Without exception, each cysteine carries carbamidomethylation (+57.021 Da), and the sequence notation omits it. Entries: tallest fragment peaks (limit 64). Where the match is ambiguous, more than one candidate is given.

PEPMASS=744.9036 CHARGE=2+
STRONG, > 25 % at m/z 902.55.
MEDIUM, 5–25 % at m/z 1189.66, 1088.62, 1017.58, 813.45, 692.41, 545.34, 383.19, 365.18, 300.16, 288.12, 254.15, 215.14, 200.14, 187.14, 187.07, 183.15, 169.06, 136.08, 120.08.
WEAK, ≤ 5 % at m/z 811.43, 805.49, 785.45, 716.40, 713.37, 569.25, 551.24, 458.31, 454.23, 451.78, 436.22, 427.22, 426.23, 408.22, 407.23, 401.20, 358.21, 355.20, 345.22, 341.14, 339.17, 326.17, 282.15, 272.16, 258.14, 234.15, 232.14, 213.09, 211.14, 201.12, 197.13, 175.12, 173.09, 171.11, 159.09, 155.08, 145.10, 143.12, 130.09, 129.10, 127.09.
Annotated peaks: y_1 at 175.12; y_2 at 232.14; y_3 at 345.22; y_4 at 458.31; y_5 at 545.34; y_6 at 692.41; y_7 at 805.49; y_8 at 902.55; y_8^2 at 451.78; y_9 at 1017.58; y_10 at 1088.62; y_11 at 1189.66; b_2 at 187.07; b_3 at 300.16; b_4 at 401.20; b_2-H2O at 169.06; b_3-H2O at 282.15; b_4-H2O at 383.19; b_5-H2O at 454.23; b_6-H2O at 569.25; a_3 at 272.16; internal GL-CO at 143.12; internal TA-CO at 145.10; internal TA-H2O at 155.08; internal GL at 171.11; internal TA at 173.09; internal PI-CO at 183.15; internal LT-CO at 187.14; internal LT-H2O at 197.13; internal SL at 201.12; internal PI at 211.14; internal DP at 213.09; internal LT at 215.14; internal TAD at 288.12; internal DPI at 326.17; internal PIF at 358.21; imm(F) at 120.08
Best candidate: EGLTADPIFSLLGR (99%)
PTMs: none | Theoretical neutral mass: 1487.7984 Da | Precursor error: -3.9 ppm | Residues whose order the peaks leave open: E1-G2

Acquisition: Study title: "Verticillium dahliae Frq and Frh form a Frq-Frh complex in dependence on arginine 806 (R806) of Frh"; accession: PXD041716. The biological source of the sample is Verticillium dahliae JR2. Conditions of this sample: strain: JR2; material: mycelium; medium: simulated xylem medium; time: 2 days; extract: GFP pull-down eluate. Protein digestion was performed with trypsin. Measurements were performed with Q Exactive HF as the instrument. Fragment peaks have been charge-reduced to 1+ wherever their charge could be determined.